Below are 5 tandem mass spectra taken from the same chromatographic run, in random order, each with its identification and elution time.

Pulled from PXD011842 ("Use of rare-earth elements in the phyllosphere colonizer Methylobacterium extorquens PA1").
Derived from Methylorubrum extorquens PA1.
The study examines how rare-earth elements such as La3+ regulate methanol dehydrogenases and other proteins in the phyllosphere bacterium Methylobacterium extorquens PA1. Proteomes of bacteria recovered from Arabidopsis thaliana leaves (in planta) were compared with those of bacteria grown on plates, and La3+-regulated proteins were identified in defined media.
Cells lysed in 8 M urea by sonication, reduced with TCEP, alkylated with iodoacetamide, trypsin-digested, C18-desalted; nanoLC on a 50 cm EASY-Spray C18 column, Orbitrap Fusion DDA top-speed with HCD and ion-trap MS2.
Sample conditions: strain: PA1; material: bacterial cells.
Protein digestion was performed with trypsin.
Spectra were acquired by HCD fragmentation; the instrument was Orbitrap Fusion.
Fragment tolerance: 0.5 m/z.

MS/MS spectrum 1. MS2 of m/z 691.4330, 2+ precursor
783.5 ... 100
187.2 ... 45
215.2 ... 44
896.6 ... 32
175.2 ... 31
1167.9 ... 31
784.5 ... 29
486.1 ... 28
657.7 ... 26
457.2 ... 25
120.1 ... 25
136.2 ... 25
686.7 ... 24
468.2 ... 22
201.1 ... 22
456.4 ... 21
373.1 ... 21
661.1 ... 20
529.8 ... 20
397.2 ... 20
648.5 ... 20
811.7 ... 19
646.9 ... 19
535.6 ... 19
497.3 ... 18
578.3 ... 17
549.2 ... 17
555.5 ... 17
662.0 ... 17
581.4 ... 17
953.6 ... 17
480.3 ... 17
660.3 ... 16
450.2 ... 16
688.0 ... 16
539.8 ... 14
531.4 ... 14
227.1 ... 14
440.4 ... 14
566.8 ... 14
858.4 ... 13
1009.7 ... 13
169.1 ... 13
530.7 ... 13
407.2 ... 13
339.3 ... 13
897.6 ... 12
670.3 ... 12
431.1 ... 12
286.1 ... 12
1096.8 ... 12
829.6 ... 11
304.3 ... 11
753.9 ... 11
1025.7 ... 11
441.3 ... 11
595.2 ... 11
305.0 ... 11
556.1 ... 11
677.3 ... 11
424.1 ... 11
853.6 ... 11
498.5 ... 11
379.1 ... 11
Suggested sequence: TLASLIPVLLWR (prob. 0.99)
Fragment matches:
783.5 ... 100 <y6>
187.2 ... 45 <a2>
215.2 ... 44 <b2>
896.6 ... 32 <y7>
175.2 ... 31 <y1>
1167.9 ... 31 <y10>
784.5 ... 29 <y6 iso1>
486.1 ... 28 <unknown>
657.7 ... 26 <unknown>
457.2 ... 25 <y3-NH3>
120.1 ... 25 <unknown>
136.2 ... 25 <unknown>
686.7 ... 24 <y5>
468.2 ... 22 <b5-H2O>
201.1 ... 22 <unknown>
456.4 ... 21 <unknown>
373.1 ... 21 <b4>
661.1 ... 20 <unknown>
529.8 ... 20 <unknown>
397.2 ... 20 <unknown>
648.5 ... 20 <unknown>
811.7 ... 19 <unknown>
646.9 ... 19 <unknown>
535.6 ... 19 <unknown>
497.3 ... 18 <unknown>
578.3 ... 17 <unknown>
549.2 ... 17 <y9 2+>
555.5 ... 17 <unknown>
662.0 ... 17 <unknown>
581.4 ... 17 <b6-H2O>
953.6 ... 17 <unknown>
480.3 ... 17 <unknown>
660.3 ... 16 <unknown>
450.2 ... 16 <unknown>
688.0 ... 16 <unknown>
539.8 ... 14 <unknown>
531.4 ... 14 <unknown>
227.1 ... 14 <unknown>
440.4 ... 14 <unknown>
566.8 ... 14 <unknown>
858.4 ... 13 <unknown>
1009.7 ... 13 <y8>
169.1 ... 13 <unknown>
530.7 ... 13 <unknown>
407.2 ... 13 <unknown>
339.3 ... 13 <unknown>
897.6 ... 12 <y7 iso1>
670.3 ... 12 <unknown>
431.1 ... 12 <unknown>
286.1 ... 12 <b3>
1096.8 ... 12 <y9>
829.6 ... 11 <unknown>
304.3 ... 11 <unknown>
753.9 ... 11 <unknown>
1025.7 ... 11 <unknown>
441.3 ... 11 <unknown>
595.2 ... 11 <unknown>
305.0 ... 11 <unknown>
556.1 ... 11 <unknown>
677.3 ... 11 <unknown>
424.1 ... 11 <unknown>
853.6 ... 11 <unknown>
498.5 ... 11 <unknown>
379.1 ... 11 <unknown>
RT (min): 106.5

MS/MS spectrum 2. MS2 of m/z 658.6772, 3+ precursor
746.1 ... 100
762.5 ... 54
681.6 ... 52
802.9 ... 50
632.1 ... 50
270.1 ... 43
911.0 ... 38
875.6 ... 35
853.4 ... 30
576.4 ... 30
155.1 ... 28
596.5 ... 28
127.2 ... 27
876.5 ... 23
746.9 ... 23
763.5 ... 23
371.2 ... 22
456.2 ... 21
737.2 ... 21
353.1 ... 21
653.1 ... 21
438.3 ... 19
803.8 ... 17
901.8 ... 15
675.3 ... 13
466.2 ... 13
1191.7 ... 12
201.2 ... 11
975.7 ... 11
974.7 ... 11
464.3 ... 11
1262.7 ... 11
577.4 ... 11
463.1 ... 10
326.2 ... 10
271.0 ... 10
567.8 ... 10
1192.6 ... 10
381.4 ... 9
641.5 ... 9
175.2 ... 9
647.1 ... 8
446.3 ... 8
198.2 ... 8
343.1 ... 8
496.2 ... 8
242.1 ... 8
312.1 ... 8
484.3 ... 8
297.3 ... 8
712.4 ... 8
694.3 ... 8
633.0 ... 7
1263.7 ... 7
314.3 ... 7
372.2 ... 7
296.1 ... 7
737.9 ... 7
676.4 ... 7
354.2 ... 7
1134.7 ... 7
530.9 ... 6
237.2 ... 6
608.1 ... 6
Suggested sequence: GPDTIEVAGC[Carbamidomethyl]VLSVLC[Carbamidomethyl]KR (prob. 0.99)
Fragment matches:
746.1 ... 100 <y13 2+>
762.5 ... 54 <y6>
681.6 ... 52 <y12 2+>
802.9 ... 50 <y14 2+>
632.1 ... 50 <y11 2+>
270.1 ... 43 <b3>
911.0 ... 38 <unknown>
875.6 ... 35 <y7>
853.4 ... 30 <y15 2+>
576.4 ... 30 <y4>
155.1 ... 28 <b2>
596.5 ... 28 <y10 2+>
127.2 ... 27 <unknown>
876.5 ... 23 <y7 iso1>
746.9 ... 23 <unknown>
763.5 ... 23 <y6 iso1>
371.2 ... 22 <b4>
456.2 ... 21 <unknown>
737.2 ... 21 <unknown>
353.1 ... 21 <b4-H2O>
653.1 ... 21 <precursor-H2O 3+>
438.3 ... 19 <y7 2+>
803.8 ... 17 <unknown>
901.8 ... 15 <unknown>
675.3 ... 13 <y5>
466.2 ... 13 <b5-H2O>
1191.7 ... 12 <y10>
201.2 ... 11 <unknown>
975.7 ... 11 <unknown>
974.7 ... 11 <y8>
464.3 ... 11 <unknown>
1262.7 ... 11 <y11>
577.4 ... 11 <y4 iso1>
463.1 ... 10 <unknown>
326.2 ... 10 <unknown>
271.0 ... 10 <unknown>
567.8 ... 10 <y9 2+>
1192.6 ... 10 <y10 iso1>
381.4 ... 9 <unknown>
641.5 ... 9 <b13-H2O 2+>
175.2 ... 9 <y1>
647.1 ... 8 <unknown>
446.3 ... 8 <y3-NH3>
198.2 ... 8 <unknown>
343.1 ... 8 <a4>
496.2 ... 8 <unknown>
242.1 ... 8 <a3>
312.1 ... 8 <unknown>
484.3 ... 8 <b5>
297.3 ... 8 <unknown>
712.4 ... 8 <b7>
694.3 ... 8 <b7-H2O>
633.0 ... 7 <unknown>
1263.7 ... 7 <y11 iso1>
314.3 ... 7 <unknown>
372.2 ... 7 <b4 iso1>
296.1 ... 7 <unknown>
737.9 ... 7 <unknown>
676.4 ... 7 <y5 iso1>
354.2 ... 7 <b4-H2O iso1>
1134.7 ... 7 <y9>
530.9 ... 6 <unknown>
237.2 ... 6 <unknown>
608.1 ... 6 <unknown>
RT (min): 85.1

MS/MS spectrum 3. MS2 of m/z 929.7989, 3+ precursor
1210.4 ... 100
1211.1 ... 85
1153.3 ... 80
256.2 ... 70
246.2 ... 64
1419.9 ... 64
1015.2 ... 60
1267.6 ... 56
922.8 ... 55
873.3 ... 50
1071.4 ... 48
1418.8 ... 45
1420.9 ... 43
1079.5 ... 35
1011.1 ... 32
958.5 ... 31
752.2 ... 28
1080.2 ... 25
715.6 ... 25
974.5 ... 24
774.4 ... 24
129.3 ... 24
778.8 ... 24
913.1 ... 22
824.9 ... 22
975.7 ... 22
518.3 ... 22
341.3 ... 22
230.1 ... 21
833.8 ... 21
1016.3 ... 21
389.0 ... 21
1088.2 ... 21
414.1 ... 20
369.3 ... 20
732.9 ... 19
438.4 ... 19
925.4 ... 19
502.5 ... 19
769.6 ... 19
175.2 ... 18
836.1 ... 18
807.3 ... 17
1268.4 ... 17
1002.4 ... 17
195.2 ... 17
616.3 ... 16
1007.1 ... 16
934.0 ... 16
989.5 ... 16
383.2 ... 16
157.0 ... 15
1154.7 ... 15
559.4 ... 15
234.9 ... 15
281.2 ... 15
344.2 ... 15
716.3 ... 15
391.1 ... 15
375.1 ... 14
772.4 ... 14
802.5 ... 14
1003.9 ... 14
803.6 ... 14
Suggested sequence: VGVIDFQDAVMGHPAYDVASLLQDAR (prob. 0.99)
Fragment matches:
1210.4 ... 100 <y22 2+>
1211.1 ... 85 <unknown>
1153.3 ... 80 <unknown>
256.2 ... 70 <b3>
246.2 ... 64 <y2>
1419.9 ... 64 <unknown>
1015.2 ... 60 <y19 2+>
1267.6 ... 56 <unknown>
922.8 ... 55 <unknown>
873.3 ... 50 <y8>
1071.4 ... 48 <unknown>
1418.8 ... 45 <y13>
1420.9 ... 43 <unknown>
1079.5 ... 35 <y20 2+>
1011.1 ... 32 <unknown>
958.5 ... 31 <unknown>
752.2 ... 28 <unknown>
1080.2 ... 25 <unknown>
715.6 ... 25 <unknown>
974.5 ... 24 <unknown>
774.4 ... 24 <unknown>
129.3 ... 24 <unknown>
778.8 ... 24 <y14 2+>
913.1 ... 22 <y17-H2O 2+>
824.9 ... 22 <unknown>
975.7 ... 22 <unknown>
518.3 ... 22 <unknown>
341.3 ... 22 <a4>
230.1 ... 21 <unknown>
833.8 ... 21 <unknown>
1016.3 ... 21 <unknown>
389.0 ... 21 <unknown>
1088.2 ... 21 <unknown>
414.1 ... 20 <unknown>
369.3 ... 20 <b4>
732.9 ... 19 <unknown>
438.4 ... 19 <unknown>
925.4 ... 19 <unknown>
502.5 ... 19 <unknown>
769.6 ... 19 <b15 2+ or y14-H2O 2+>
175.2 ... 18 <y1>
836.1 ... 18 <unknown>
807.3 ... 17 <y22 3+ or y15 2+>
1268.4 ... 17 <unknown>
1002.4 ... 17 <unknown>
195.2 ... 17 <unknown>
616.3 ... 16 <unknown>
1007.1 ... 16 <unknown>
934.0 ... 16 <unknown>
989.5 ... 16 <unknown>
383.2 ... 16 <unknown>
157.0 ... 15 <b2 or y1-H2O>
1154.7 ... 15 <unknown>
559.4 ... 15 <unknown>
234.9 ... 15 <unknown>
281.2 ... 15 <unknown>
344.2 ... 15 <y3-NH3>
716.3 ... 15 <unknown>
391.1 ... 15 <unknown>
375.1 ... 14 <unknown>
772.4 ... 14 <unknown>
802.5 ... 14 <y7>
1003.9 ... 14 <unknown>
803.6 ... 14 <unknown>
RT (min): 104.2

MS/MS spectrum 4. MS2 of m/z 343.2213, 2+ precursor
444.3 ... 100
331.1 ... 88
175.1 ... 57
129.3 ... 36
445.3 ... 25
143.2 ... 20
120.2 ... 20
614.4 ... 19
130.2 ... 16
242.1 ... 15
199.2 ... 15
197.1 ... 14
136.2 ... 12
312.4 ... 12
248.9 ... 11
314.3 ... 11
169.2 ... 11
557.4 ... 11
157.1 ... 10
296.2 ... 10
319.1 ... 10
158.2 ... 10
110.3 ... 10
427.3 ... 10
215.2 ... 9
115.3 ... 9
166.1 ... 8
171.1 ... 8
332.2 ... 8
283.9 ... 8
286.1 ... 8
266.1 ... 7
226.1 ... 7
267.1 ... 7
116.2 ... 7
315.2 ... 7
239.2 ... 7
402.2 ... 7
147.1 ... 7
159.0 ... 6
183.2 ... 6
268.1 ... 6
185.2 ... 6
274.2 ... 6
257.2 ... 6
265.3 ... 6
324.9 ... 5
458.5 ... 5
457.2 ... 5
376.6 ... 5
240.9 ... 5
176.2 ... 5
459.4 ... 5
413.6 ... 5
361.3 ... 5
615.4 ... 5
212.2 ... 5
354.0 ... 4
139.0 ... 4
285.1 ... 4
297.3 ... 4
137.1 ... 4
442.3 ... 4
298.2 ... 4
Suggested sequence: AGLIGVR (prob. 0.99)
Fragment matches:
444.3 ... 100 <y4>
331.1 ... 88 <y3>
175.1 ... 57 <y1>
129.3 ... 36 <unknown>
445.3 ... 25 <y4 iso1>
143.2 ... 20 <unknown>
120.2 ... 20 <unknown>
614.4 ... 19 <y6>
130.2 ... 16 <unknown>
242.1 ... 15 <b3>
199.2 ... 15 <unknown>
197.1 ... 14 <unknown>
136.2 ... 12 <unknown>
312.4 ... 12 <unknown>
248.9 ... 11 <unknown>
314.3 ... 11 <unknown>
169.2 ... 11 <unknown>
557.4 ... 11 <y5>
157.1 ... 10 <y1-H2O>
296.2 ... 10 <unknown>
319.1 ... 10 <unknown>
158.2 ... 10 <unknown>
110.3 ... 10 <unknown>
427.3 ... 10 <unknown>
215.2 ... 9 <unknown>
115.3 ... 9 <unknown>
166.1 ... 8 <unknown>
171.1 ... 8 <unknown>
332.2 ... 8 <unknown>
283.9 ... 8 <unknown>
286.1 ... 8 <unknown>
266.1 ... 7 <unknown>
226.1 ... 7 <unknown>
267.1 ... 7 <unknown>
116.2 ... 7 <unknown>
315.2 ... 7 <unknown>
239.2 ... 7 <unknown>
402.2 ... 7 <unknown>
147.1 ... 7 <unknown>
159.0 ... 6 <unknown>
183.2 ... 6 <unknown>
268.1 ... 6 <unknown>
185.2 ... 6 <unknown>
274.2 ... 6 <y2>
257.2 ... 6 <y2-NH3>
265.3 ... 6 <unknown>
324.9 ... 5 <unknown>
458.5 ... 5 <unknown>
457.2 ... 5 <unknown>
376.6 ... 5 <unknown>
240.9 ... 5 <unknown>
176.2 ... 5 <unknown>
459.4 ... 5 <unknown>
413.6 ... 5 <unknown>
361.3 ... 5 <unknown>
615.4 ... 5 <y6 iso1>
212.2 ... 5 <unknown>
354.0 ... 4 <unknown>
139.0 ... 4 <unknown>
285.1 ... 4 <unknown>
297.3 ... 4 <unknown>
137.1 ... 4 <unknown>
442.3 ... 4 <unknown>
298.2 ... 4 <unknown>
RT (min): 31.7

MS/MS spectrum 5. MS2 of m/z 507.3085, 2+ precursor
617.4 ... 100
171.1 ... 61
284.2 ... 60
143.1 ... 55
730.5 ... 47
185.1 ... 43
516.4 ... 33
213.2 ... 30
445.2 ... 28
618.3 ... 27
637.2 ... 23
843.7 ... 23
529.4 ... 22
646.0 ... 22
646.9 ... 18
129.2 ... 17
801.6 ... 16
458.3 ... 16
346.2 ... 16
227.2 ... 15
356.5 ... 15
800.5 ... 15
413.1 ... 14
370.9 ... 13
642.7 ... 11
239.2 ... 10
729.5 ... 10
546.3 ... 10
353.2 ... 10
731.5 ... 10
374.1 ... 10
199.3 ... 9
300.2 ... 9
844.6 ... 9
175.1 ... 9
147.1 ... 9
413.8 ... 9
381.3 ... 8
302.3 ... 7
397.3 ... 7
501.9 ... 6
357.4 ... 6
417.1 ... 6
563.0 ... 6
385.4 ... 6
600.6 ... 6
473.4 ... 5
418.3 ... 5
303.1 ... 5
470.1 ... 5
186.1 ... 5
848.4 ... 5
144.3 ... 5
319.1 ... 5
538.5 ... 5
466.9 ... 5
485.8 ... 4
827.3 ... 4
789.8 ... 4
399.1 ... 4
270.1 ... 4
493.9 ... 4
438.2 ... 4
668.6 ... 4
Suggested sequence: AVLLTAAAQR (prob. 0.99)
Fragment matches:
617.4 ... 100 <y6>
171.1 ... 61 <b2>
284.2 ... 60 <b3>
143.1 ... 55 <a2>
730.5 ... 47 <y7>
185.1 ... 43 <unknown>
516.4 ... 33 <y5>
213.2 ... 30 <unknown>
445.2 ... 28 <y4>
618.3 ... 27 <y6 iso1>
637.2 ... 23 <unknown>
843.7 ... 23 <y8>
529.4 ... 22 <unknown>
646.0 ... 22 <unknown>
646.9 ... 18 <unknown>
129.2 ... 17 <unknown>
801.6 ... 16 <unknown>
458.3 ... 16 <unknown>
346.2 ... 16 <unknown>
227.2 ... 15 <unknown>
356.5 ... 15 <unknown>
800.5 ... 15 <unknown>
413.1 ... 14 <unknown>
370.9 ... 13 <unknown>
642.7 ... 11 <unknown>
239.2 ... 10 <unknown>
729.5 ... 10 <unknown>
546.3 ... 10 <unknown>
353.2 ... 10 <unknown>
731.5 ... 10 <y7 iso1>
374.1 ... 10 <y3>
199.3 ... 9 <unknown>
300.2 ... 9 <unknown>
844.6 ... 9 <y8 iso1>
175.1 ... 9 <y1>
147.1 ... 9 <unknown>
413.8 ... 9 <unknown>
381.3 ... 8 <unknown>
302.3 ... 7 <unknown>
397.3 ... 7 <b4>
501.9 ... 6 <unknown>
357.4 ... 6 <unknown>
417.1 ... 6 <unknown>
563.0 ... 6 <unknown>
385.4 ... 6 <unknown>
600.6 ... 6 <unknown>
473.4 ... 5 <unknown>
418.3 ... 5 <unknown>
303.1 ... 5 <unknown>
470.1 ... 5 <unknown>
186.1 ... 5 <unknown>
848.4 ... 5 <unknown>
144.3 ... 5 <unknown>
319.1 ... 5 <unknown>
538.5 ... 5 <unknown>
466.9 ... 5 <unknown>
485.8 ... 4 <unknown>
827.3 ... 4 <unknown>
789.8 ... 4 <unknown>
399.1 ... 4 <unknown>
270.1 ... 4 <unknown>
493.9 ... 4 <unknown>
438.2 ... 4 <unknown>
668.6 ... 4 <unknown>
RT (min): 37.9